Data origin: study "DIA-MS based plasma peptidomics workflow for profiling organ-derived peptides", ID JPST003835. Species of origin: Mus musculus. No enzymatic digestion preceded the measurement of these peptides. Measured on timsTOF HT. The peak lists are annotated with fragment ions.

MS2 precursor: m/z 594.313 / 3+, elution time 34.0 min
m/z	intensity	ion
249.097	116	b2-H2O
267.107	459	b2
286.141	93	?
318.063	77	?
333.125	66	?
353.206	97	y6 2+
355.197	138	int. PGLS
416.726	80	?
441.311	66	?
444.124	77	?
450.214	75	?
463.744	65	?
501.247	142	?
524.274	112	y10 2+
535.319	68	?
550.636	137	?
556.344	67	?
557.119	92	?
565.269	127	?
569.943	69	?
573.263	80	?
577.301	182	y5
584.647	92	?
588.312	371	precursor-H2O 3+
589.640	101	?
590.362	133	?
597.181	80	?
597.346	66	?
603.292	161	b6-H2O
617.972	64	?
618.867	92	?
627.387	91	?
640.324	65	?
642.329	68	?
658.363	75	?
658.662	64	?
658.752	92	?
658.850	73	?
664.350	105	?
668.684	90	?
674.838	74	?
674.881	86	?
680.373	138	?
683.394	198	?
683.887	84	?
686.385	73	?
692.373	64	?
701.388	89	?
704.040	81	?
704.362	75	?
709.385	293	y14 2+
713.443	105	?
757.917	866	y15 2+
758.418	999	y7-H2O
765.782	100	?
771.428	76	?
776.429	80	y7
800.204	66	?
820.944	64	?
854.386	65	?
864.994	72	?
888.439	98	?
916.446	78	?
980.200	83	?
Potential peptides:
1) EHPGLSIGDVAKKLGEM (90%)
Modifications: none
Molecular formula: C77H129N21O25S
Monoisotopic mass: 1779.9189 Da
Share of listed intensity explained: 46%
Backbone bonds with an ion: 6 of 16
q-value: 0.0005
Precursor neutral mass: 1779.917 Da
Stretches of unproven order: E1-H2, G4-I7, G8-V10, K13-M17